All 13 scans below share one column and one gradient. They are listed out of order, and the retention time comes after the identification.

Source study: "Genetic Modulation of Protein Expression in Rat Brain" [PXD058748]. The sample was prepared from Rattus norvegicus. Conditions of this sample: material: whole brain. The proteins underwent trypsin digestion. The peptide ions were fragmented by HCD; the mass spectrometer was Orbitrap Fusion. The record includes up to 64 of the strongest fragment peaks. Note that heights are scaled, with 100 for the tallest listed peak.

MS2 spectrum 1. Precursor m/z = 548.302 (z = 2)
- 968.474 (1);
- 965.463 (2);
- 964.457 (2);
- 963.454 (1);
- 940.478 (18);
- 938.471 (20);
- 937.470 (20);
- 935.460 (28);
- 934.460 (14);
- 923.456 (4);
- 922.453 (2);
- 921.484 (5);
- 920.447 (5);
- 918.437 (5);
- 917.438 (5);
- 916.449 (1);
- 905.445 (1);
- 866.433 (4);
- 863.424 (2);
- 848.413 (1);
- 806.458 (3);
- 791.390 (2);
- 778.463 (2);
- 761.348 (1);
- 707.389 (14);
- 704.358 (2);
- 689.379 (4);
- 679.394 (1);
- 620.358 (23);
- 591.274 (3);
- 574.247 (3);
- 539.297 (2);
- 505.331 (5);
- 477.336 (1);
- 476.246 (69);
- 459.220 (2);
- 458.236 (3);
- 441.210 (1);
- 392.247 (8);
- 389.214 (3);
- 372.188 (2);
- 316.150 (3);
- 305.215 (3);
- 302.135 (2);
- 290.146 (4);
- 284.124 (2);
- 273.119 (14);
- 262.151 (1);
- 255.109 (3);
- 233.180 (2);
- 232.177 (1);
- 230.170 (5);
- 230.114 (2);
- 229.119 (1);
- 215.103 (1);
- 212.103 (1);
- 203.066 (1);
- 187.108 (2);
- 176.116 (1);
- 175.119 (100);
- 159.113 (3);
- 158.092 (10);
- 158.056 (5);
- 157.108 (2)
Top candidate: (tmtpro)-SLDSVDR
Match probability: 99%
Annotation:
* 157.108 = y1-H2O
* 158.092 = y1-NH3
* 159.113 = internal SV-CO
* 175.119 = y1
* 187.108 = internal SV
* 203.066 = internal DS
* 215.103 = internal VD
* 229.119 = internal LD
* 230.114 = y4-NH3++
* 273.119 = y2-NH3
* 284.124 = internal DSV-H2O
* 290.146 = y2
* 302.135 = internal DSV
* 305.215 = whole tag
* 316.150 = internal LDS
* 372.188 = y3-NH3
* 389.214 = y3
* 392.247 = b1
* 458.236 = y4-H2O
* 459.220 = y4-NH3
* 476.246 = y4
* 477.336 = a2
* 505.331 = b2
* 539.297 = precursor-H2O++
* 574.247 = y5-NH3
* 591.274 = y5
* 620.358 = b3
* 679.394 = a4
* 689.379 = b4-H2O
* 704.358 = y6
* 707.389 = b4
* 778.463 = a5
* 806.458 = b5
* 921.484 = b6
Elution time: 21.4 minutes

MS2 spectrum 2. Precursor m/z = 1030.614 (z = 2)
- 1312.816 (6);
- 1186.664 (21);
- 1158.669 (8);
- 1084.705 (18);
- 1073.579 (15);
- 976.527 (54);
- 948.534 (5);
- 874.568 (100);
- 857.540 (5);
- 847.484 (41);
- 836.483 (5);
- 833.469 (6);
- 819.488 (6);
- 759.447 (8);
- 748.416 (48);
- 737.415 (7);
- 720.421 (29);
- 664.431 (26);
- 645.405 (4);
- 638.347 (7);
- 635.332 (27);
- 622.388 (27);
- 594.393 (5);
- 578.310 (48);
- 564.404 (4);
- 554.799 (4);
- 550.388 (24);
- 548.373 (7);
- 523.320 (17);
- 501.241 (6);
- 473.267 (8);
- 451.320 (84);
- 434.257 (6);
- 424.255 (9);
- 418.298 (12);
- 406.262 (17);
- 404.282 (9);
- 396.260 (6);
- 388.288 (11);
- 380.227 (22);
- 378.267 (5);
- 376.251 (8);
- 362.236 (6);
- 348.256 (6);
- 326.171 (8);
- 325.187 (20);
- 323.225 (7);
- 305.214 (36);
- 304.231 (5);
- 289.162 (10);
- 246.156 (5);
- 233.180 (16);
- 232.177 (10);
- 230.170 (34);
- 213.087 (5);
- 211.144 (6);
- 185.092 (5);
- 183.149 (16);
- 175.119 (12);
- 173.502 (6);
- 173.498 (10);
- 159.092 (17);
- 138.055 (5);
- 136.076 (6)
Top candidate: (tmtpro)-TGDGIVEPIPLNVK(tmtpro)
Match probability: 99%
Annotation:
* 183.149 = internal PI-CO
* 211.144 = internal PI
* 305.214 = whole tag
* 325.187 = internal PLN
* 326.171 = internal VEP
* 378.267 = a1
* 406.262 = b1
* 424.255 = internal PLNV
* 451.320 = y1
* 550.388 = y2
* 578.310 = b3
* 635.332 = b4
* 664.431 = y3
* 720.421 = a5
* 748.416 = b5
* 819.488 = a6
* 847.484 = b6
* 857.540 = y5-NH3
* 874.568 = y5
* 948.534 = a7
* 976.527 = b7
* 1073.579 = b8
* 1084.705 = y7
* 1158.669 = a9
* 1186.664 = b9
* 1312.816 = y9
Elution time: 87.1 minutes

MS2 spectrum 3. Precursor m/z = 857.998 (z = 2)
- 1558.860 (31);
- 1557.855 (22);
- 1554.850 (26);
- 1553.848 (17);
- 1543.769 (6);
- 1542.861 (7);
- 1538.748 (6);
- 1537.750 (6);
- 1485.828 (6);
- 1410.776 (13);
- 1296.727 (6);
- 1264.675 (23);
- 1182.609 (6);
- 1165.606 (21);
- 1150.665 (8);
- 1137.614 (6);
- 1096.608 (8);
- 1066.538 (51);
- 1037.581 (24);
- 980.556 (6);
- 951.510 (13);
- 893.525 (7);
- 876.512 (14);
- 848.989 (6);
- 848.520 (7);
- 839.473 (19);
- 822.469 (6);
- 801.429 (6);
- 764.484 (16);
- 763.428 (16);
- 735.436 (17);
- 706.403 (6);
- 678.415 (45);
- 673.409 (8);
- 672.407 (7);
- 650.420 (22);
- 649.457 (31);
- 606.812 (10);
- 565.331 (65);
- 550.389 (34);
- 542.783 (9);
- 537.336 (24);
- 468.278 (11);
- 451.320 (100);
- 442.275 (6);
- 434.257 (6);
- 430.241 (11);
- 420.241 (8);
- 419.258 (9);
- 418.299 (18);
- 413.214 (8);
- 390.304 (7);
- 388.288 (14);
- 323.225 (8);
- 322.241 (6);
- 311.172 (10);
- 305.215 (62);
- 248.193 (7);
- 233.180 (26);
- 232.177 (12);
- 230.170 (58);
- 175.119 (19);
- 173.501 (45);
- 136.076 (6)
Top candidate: (tmtpro)-PYLGSEDVVK(tmtpro)
Match probability: 99%
Annotation:
* 136.076 = Y immonium
* 305.215 = whole tag
* 451.320 = y1
* 537.336 = a2
* 550.389 = y2
* 565.331 = b2
* 649.457 = y3
* 650.420 = a3
* 678.415 = b3
* 735.436 = b4
* 764.484 = y4
* 822.469 = b5
* 848.989 = precursor-H2O++
* 893.525 = y5
* 951.510 = b6
* 980.556 = y6
* 1037.581 = y7
* 1066.538 = b7
* 1137.614 = a8
* 1150.665 = y8
* 1165.606 = b8
* 1264.675 = b9
Elution time: 57.6 minutes

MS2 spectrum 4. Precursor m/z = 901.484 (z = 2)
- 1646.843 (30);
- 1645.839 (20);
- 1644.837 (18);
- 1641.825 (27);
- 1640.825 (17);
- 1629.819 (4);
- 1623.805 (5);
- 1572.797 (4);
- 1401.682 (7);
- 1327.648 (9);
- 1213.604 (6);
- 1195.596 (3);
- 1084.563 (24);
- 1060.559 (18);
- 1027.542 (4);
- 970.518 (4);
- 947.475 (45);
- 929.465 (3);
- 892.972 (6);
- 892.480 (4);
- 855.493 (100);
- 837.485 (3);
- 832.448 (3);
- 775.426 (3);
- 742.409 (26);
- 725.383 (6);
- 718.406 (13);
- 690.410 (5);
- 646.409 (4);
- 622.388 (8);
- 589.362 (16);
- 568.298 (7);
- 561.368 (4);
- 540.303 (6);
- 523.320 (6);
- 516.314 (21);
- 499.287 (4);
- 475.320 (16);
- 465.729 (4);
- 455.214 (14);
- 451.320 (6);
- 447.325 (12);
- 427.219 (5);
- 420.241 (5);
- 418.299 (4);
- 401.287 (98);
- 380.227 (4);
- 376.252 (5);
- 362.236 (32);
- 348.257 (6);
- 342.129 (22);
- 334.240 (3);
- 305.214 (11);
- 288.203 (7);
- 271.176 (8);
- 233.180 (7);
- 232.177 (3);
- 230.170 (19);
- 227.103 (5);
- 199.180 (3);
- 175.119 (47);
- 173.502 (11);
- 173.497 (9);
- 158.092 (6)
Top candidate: (tmtpro)-GINEGGDLPEDLLR
Match probability: 99%
Annotation:
* 158.092 = y1-NH3
* 175.119 = y1
* 227.103 = internal PE
* 271.176 = y2-NH3
* 288.203 = y2
* 305.214 = whole tag
* 334.240 = a1
* 342.129 = internal PED
* 362.236 = b1
* 401.287 = y3
* 447.325 = a2
* 455.214 = internal DLPE
* 475.320 = b2
* 499.287 = y4-NH3
* 516.314 = y4
* 561.368 = a3
* 568.298 = internal PEDLL
* 589.362 = b3
* 690.410 = a4
* 718.406 = b4
* 725.383 = y6-NH3
* 742.409 = y6
* 775.426 = b5
* 832.448 = b6
* 837.485 = y7-H2O
* 855.493 = y7
* 892.480 = precursor-H2O++
* 892.972 = precursor-NH3++
* 929.465 = b7-H2O
* 947.475 = b7
* 970.518 = y8
* 1027.542 = y9
* 1060.559 = b8
* 1084.563 = y10
* 1195.596 = y11-H2O
* 1213.604 = y11
* 1327.648 = y12
* 1401.682 = b11
Elution time: 77.5 minutes

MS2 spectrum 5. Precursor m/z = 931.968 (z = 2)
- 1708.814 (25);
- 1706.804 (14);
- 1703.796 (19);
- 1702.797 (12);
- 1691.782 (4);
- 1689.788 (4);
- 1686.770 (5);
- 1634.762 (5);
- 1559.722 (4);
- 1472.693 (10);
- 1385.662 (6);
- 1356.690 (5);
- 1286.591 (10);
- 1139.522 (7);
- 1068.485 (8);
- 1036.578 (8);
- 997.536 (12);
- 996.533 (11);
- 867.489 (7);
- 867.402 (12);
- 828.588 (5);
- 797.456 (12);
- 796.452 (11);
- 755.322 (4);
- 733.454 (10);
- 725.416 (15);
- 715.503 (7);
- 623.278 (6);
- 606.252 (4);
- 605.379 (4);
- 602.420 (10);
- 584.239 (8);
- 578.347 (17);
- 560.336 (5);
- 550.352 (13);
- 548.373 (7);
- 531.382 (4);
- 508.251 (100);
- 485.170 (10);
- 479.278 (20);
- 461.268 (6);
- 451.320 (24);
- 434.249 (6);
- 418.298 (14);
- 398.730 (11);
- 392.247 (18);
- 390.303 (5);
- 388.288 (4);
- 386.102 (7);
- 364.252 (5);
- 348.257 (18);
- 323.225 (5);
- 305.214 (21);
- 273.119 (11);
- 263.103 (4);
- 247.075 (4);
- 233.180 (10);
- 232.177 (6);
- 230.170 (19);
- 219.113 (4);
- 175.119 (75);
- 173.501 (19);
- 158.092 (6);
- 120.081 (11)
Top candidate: (tmtpro)-SSVFAAEIMDAFDR
Match probability: 99%
Annotation:
* 120.081 = F immonium
* 158.092 = y1-NH3
* 175.119 = y1
* 219.113 = internal FA
* 247.075 = internal MD
* 263.103 = internal FD
* 273.119 = y2-NH3
* 305.214 = whole tag
* 364.252 = a1
* 392.247 = b1
* 461.268 = b2-H2O
* 479.278 = b2
* 508.251 = y4
* 550.352 = a3
* 560.336 = b3-H2O
* 578.347 = b3
* 606.252 = y5-NH3
* 623.278 = y5
* 725.416 = b4
* 796.452 = b5
* 867.402 = y7
* 867.489 = b6
* 996.533 = b7
* 997.536 = b7 13C
Elution time: 97.2 minutes

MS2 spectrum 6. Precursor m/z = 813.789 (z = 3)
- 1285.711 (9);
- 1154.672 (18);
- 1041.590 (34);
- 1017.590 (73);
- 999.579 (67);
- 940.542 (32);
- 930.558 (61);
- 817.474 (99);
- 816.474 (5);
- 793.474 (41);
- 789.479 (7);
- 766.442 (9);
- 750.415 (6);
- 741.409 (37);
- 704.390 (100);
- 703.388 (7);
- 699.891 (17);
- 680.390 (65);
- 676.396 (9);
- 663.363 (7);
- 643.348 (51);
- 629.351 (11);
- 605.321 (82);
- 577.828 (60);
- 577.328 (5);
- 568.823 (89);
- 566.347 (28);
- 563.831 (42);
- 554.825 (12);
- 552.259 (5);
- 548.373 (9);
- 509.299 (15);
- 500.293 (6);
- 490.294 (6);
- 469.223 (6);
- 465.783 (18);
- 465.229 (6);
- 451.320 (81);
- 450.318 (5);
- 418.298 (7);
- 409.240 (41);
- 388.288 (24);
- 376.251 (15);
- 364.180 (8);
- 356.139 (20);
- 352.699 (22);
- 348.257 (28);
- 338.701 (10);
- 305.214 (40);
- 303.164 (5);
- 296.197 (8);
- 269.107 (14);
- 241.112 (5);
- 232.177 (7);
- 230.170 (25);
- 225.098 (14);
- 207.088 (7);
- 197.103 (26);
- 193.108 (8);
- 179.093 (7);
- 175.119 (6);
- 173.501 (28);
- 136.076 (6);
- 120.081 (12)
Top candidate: (tmtpro)-ANDVLLSHMITFLNDK(tmtpro)
Match probability: 99%
Annotation:
* 120.081 = F immonium
* 197.103 = internal SH-CO
* 207.088 = internal SH-H2O
* 225.098 = internal SH
* 241.112 = internal HM-CO
* 269.107 = internal HM
* 305.214 = whole tag
* 348.257 = a1
* 356.139 = internal SHM
* 376.251 = b1
* 451.320 = y1
* 469.223 = internal LSHM
* 490.294 = b2
* 566.347 = y2
* 568.823 = b8-H2O++
* 577.328 = a3
* 577.828 = b8++
* 605.321 = b3
* 643.348 = b9++
* 663.363 = y3-NH3
* 676.396 = a4
* 680.390 = y3
* 699.891 = b10++
* 704.390 = b4
* 741.409 = b11-H2O++
* 750.415 = b11++
* 789.479 = a5
* 793.474 = y4
* 817.474 = b5
* 930.558 = b6
* 940.542 = y5
* 999.579 = b7-H2O
* 1017.590 = b7
* 1041.590 = y6
* 1154.672 = y7
Elution time: 97.3 minutes

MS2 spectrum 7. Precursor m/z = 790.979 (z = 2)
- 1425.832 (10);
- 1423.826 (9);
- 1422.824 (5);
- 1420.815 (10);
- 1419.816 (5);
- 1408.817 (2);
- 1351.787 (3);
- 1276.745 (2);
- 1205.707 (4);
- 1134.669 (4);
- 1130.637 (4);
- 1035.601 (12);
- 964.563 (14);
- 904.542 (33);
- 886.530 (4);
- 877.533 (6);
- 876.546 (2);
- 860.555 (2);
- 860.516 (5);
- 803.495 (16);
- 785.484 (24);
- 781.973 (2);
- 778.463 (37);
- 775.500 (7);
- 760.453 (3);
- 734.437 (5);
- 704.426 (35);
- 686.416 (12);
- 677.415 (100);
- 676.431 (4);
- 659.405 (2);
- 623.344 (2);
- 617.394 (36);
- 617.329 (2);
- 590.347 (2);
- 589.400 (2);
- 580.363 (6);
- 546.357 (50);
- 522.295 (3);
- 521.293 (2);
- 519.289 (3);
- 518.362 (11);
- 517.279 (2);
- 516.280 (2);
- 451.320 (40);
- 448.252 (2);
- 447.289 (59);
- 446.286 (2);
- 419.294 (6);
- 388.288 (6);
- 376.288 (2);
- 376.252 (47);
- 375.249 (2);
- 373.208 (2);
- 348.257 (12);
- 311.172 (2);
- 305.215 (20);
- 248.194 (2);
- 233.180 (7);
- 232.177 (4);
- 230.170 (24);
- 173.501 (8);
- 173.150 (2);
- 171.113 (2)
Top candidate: (tmtpro)-AAVASVTPEK(tmtpro)
Match probability: 99%
Annotation:
* 171.113 = internal AV
* 305.215 = whole tag
* 348.257 = a1
* 376.252 = b1
* 419.294 = a2
* 447.289 = b2
* 451.320 = y1
* 518.362 = a3
* 546.357 = b3
* 580.363 = y2
* 589.400 = a4
* 617.394 = b4
* 659.405 = y3-H2O
* 676.431 = a5
* 677.415 = y3
* 686.416 = b5-H2O
* 704.426 = b5
* 760.453 = y4-H2O
* 775.500 = a6
* 778.463 = y4
* 781.973 = precursor-H2O++
* 785.484 = b6-H2O
* 803.495 = b6
* 876.546 = a7
* 877.533 = y5
* 886.530 = b7-H2O
* 904.542 = b7
* 964.563 = y6
* 1035.601 = y7
* 1130.637 = b9
* 1134.669 = y8
* 1205.707 = y9
Elution time: 38.2 minutes

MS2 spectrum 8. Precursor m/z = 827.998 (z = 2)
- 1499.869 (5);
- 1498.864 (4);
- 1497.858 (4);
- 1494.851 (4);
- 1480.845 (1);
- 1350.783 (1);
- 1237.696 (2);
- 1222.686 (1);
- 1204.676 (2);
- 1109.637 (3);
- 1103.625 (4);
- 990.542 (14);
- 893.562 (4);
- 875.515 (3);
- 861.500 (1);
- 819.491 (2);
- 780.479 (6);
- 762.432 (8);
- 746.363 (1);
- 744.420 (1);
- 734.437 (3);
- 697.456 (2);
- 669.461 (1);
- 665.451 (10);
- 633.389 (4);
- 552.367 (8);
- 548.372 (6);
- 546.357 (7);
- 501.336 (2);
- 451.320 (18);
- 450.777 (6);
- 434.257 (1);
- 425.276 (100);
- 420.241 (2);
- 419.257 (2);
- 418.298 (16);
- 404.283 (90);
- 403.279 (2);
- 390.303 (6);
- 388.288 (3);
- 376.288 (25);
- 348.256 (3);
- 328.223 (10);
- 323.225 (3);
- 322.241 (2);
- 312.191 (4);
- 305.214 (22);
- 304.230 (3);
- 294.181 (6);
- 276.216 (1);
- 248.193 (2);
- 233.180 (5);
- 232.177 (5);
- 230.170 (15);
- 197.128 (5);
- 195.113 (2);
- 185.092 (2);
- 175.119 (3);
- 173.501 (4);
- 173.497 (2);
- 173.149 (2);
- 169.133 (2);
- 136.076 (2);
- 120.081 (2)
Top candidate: (tmtpro)-LQSELDLTK(tmtpro)
Match probability: 99%
Annotation:
* 305.214 = whole tag
* 390.303 = a1
* 418.298 = b1
* 451.320 = y1
* 546.357 = b2
* 552.367 = y2
* 633.389 = b3
* 665.451 = y3
* 734.437 = a4
* 744.420 = b4-H2O
* 762.432 = b4
* 780.479 = y4
* 819.491 = precursor-NH3++
* 875.515 = b5
* 893.562 = y5
* 990.542 = b6
* 1103.625 = b7
* 1109.637 = y7
* 1204.676 = b8
* 1237.696 = y8
Elution time: 68.9 minutes

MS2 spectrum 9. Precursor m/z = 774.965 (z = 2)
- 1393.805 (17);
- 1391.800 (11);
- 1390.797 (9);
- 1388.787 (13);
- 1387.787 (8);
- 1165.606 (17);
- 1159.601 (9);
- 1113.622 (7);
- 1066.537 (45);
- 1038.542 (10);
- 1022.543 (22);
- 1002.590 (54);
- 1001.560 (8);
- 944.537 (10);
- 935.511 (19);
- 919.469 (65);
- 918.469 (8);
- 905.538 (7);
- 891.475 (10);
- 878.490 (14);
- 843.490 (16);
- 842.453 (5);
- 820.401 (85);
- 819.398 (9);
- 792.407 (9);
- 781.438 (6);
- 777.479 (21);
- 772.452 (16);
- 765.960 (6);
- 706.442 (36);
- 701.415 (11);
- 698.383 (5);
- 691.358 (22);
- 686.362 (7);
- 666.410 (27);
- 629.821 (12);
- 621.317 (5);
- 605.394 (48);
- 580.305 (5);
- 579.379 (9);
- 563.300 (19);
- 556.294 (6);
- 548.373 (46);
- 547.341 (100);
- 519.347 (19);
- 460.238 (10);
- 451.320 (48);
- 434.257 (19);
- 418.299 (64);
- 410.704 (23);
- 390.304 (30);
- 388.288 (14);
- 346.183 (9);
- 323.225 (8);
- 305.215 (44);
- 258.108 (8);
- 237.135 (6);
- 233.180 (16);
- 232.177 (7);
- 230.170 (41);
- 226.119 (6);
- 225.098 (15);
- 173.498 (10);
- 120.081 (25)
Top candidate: (tmtpro)-LEPGAATGPK(tmtpro)
Match probability: 99%
Annotation:
* 226.119 = internal PGA
* 305.215 = whole tag
* 390.304 = a1
* 418.299 = b1
* 451.320 = y1
* 519.347 = a2
* 547.341 = b2
* 548.373 = y2
* 605.394 = y3
* 701.415 = b4
* 706.442 = y4
* 765.960 = precursor-H2O++
* 772.452 = b5
* 777.479 = y5
* 843.490 = b6
* 905.538 = y7
* 944.537 = b7
* 1001.560 = b8
* 1002.590 = y8
* 1113.622 = y9-H2O
Elution time: 35.2 minutes

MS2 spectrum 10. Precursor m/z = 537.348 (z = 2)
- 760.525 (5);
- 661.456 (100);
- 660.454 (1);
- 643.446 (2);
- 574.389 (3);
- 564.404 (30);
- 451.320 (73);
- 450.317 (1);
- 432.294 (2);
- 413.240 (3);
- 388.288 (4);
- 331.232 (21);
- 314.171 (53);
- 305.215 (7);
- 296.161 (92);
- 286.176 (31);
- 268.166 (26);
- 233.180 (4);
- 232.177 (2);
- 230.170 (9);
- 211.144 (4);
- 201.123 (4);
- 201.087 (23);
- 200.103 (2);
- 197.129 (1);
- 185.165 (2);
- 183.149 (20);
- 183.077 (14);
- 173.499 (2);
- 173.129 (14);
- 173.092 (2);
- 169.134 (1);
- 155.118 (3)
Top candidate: (ac)-ASIVPLK(tmtpro)
Match probability: 99%
Annotation:
* 169.134 = internal VP-CO
* 173.092 = a2
* 173.129 = internal SI-CO
* 183.077 = b2-H2O
* 183.149 = internal PL-CO
* 197.129 = internal VP
* 201.087 = b2
* 201.123 = internal SI
* 211.144 = internal PL
* 286.176 = a3
* 296.161 = b3-H2O
* 305.215 = whole tag
* 314.171 = b3
* 413.240 = b4
* 451.320 = y1
* 564.404 = y2
* 643.446 = y3-H2O
* 661.456 = y3
* 760.525 = y4
Elution time: 70.4 minutes

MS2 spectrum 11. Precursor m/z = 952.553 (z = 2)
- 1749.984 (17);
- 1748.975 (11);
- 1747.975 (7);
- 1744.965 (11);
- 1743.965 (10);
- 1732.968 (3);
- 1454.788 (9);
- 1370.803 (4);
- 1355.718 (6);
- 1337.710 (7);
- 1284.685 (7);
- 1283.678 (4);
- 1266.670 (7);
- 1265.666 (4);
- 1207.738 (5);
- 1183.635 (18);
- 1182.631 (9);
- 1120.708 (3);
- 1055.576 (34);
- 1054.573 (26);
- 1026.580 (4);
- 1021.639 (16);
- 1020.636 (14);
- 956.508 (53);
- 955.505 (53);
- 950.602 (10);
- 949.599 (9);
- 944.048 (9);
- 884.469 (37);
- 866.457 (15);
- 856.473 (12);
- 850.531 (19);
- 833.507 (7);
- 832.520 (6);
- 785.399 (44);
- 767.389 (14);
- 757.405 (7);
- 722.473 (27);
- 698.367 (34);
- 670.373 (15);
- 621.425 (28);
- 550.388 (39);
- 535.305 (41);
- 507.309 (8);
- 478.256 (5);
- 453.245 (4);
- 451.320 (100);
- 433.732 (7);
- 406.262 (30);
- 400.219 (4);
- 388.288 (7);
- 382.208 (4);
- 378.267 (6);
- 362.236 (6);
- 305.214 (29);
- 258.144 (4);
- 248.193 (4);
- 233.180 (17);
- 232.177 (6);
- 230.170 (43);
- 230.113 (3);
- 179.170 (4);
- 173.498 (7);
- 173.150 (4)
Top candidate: (tmtpro)-TEYSVAVQTAVK(tmtpro)
Match probability: 99%
Annotation:
* 230.113 = internal QT
* 258.144 = internal SVA
* 305.214 = whole tag
* 378.267 = a1
* 400.219 = internal AVQT
* 406.262 = b1
* 451.320 = y1
* 507.309 = a2
* 535.305 = b2
* 550.388 = y2
* 621.425 = y3
* 670.373 = a3
* 698.367 = b3
* 722.473 = y4
* 757.405 = a4
* 767.389 = b4-H2O
* 785.399 = b4
* 832.520 = y5-H2O
* 833.507 = y5-NH3
* 850.531 = y5
* 856.473 = a5
* 866.457 = b5-H2O
* 884.469 = b5
* 949.599 = y6
* 950.602 = y6 13C
* 955.505 = b6
* 956.508 = b6 13C
* 1020.636 = y7
* 1021.639 = y7 13C
* 1026.580 = a7
* 1054.573 = b7
* 1055.576 = b7 13C
* 1182.631 = b8
* 1265.666 = b9-H2O
* 1283.678 = b9
Elution time: 54.5 minutes

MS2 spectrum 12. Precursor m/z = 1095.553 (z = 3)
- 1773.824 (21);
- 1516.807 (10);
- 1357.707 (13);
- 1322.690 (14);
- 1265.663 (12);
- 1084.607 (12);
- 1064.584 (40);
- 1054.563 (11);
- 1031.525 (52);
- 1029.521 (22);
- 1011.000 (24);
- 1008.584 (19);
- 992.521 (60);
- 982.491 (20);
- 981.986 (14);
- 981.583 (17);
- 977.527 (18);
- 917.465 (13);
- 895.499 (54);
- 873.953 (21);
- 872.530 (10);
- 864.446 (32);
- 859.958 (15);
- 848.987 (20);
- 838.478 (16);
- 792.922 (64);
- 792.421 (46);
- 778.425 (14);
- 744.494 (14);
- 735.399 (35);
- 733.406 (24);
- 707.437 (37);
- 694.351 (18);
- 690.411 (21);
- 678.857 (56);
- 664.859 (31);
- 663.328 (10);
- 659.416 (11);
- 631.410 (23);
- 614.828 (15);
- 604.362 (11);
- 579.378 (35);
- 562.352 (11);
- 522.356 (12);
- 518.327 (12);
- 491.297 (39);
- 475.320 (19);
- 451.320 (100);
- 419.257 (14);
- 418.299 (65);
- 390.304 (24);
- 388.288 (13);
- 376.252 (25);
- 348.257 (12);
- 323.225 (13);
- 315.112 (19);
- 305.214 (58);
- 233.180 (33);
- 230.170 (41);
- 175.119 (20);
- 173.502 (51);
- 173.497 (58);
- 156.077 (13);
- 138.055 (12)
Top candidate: (tmtpro)-K(tmtpro)EDSC(cam)QLNYSEGPC(cam)LGMQQK(tmtpro)
Match probability: 99%
Annotation:
* 305.214 = whole tag
* 315.112 = internal GPC(cam)
* 451.320 = y1
* 491.297 = b3++
* 562.352 = y2-NH3
* 579.378 = y2
* 614.828 = b5++
* 678.857 = b6++
* 690.411 = y3-NH3
* 707.437 = y3
* 735.399 = b7++
* 792.421 = b8++
* 792.922 = b8++ 13C
* 838.478 = y4
* 873.953 = b9++
* 895.499 = y5
* 917.465 = b10++
* 981.583 = b3
* 981.986 = b11++
* 982.491 = b11++ 13C
* 1008.584 = y6
* 1265.663 = y8
* 1322.690 = y9
Elution time: 54.1 minutes

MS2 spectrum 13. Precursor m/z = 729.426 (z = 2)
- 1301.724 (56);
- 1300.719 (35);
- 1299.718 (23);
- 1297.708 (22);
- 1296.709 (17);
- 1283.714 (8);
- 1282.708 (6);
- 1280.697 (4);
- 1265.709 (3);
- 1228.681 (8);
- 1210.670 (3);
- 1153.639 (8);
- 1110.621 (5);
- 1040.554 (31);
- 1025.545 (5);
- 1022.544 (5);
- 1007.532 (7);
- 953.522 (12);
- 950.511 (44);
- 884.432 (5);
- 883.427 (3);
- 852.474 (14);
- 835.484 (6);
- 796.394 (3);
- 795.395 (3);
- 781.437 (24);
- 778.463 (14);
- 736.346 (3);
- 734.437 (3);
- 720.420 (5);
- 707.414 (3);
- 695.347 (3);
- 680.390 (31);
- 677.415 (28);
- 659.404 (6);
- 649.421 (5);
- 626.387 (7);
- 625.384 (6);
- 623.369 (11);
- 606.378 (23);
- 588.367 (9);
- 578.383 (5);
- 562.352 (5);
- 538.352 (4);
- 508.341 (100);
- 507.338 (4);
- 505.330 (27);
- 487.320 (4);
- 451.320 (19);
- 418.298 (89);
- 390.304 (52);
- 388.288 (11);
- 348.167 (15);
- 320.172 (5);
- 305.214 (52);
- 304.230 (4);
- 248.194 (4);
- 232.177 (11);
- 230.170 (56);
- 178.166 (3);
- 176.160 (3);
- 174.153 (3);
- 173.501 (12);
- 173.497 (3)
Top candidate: (tmtpro)-ISTATGDGK(tmtpro)
Match probability: 99%
Annotation:
* 305.214 = whole tag
* 390.304 = a1
* 418.298 = b1
* 451.320 = y1
* 487.320 = b2-H2O
* 505.330 = b2
* 508.341 = y2
* 578.383 = a3
* 588.367 = b3-H2O
* 606.378 = b3
* 623.369 = y3
* 649.421 = a4
* 659.404 = b4-H2O
* 677.415 = b4
* 680.390 = y4
* 720.420 = precursor-H2O++
* 778.463 = b5
* 781.437 = y5
* 835.484 = b6
* 852.474 = y6
* 950.511 = b7
* 953.522 = y7
* 1007.532 = b8
* 1022.544 = y8-H2O
* 1040.554 = y8
Elution time: 26.5 minutes